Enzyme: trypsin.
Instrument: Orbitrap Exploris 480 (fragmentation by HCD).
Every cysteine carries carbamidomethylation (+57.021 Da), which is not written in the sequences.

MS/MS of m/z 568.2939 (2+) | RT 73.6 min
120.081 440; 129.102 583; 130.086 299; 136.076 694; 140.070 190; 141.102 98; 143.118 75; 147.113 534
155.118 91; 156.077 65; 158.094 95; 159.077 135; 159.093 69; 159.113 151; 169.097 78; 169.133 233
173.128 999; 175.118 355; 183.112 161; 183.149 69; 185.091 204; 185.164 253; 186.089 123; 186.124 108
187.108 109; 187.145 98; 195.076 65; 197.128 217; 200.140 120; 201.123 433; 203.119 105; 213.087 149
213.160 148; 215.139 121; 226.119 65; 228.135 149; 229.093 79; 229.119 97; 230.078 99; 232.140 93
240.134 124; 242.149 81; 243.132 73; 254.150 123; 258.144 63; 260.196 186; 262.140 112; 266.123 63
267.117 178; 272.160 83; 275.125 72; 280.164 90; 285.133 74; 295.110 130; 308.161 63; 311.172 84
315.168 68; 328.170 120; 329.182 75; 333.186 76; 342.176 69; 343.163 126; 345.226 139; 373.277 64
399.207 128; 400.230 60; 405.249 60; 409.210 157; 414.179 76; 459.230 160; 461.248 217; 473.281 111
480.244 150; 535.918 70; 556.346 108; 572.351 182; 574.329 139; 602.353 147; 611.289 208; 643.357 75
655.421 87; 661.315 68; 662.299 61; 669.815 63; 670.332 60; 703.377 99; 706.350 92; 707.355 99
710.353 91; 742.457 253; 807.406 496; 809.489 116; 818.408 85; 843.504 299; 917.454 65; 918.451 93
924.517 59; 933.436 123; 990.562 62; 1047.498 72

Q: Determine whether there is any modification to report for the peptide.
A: No, none.

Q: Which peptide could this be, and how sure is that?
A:
1. SLQPVMAFDK [99%]

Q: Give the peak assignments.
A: a2 173.128, y1-H2O 129.102, y1 147.113, y7 807.406, immonium F 120.081, b2 201.123, y1-NH3 130.086, y5 611.289, b2-H2O 183.112, y8-H2O++ 459.230, y3 409.210, y4 480.244, PVMA internal 399.207, PVM internal 328.170, y2 262.140, y6 710.353, b3-H2O 311.172, b3 329.182, y8-H2O 917.454